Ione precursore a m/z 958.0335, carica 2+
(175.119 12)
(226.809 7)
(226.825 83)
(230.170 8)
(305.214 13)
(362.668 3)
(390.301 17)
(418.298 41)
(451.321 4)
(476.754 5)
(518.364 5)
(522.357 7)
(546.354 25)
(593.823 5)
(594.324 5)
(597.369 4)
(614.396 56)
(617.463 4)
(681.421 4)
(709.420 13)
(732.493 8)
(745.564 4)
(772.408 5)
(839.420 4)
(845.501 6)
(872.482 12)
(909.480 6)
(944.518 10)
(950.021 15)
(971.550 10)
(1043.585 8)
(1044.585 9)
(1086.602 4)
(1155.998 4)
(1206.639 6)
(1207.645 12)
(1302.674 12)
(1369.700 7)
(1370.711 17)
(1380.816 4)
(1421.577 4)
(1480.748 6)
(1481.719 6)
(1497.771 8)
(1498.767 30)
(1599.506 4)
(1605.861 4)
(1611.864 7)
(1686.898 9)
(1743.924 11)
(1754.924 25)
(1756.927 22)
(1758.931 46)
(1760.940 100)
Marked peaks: 614.396: y5, 418.298: b1, 546.354: b2, 390.301: a1, 305.214: whole tag, 709.420: b3, 872.482: b4, 175.119: y1, 971.550: b5, 944.518: y8, 1044.585: y9 13C, 1497.771: y12, 1043.585: y9, 1369.700: y11, 1480.748: y12-NH3, 1206.639: y10, 518.364: a2, 681.421: a3, 597.369: y5-NH3
Match: (+304.21)-LQYYVNTDQLVVR (confidence 99%)
Mods: a TMTpro tag on the N-terminus; Calculated monoisotopic mass: 1914.0536 Da; Error: -0.6 ppm; Intensity explained: 35%; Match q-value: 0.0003; Neutral mass: 1914.052 Da

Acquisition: Proteolytic enzyme: trypsin. Instrument = Orbitrap Fusion Lumos.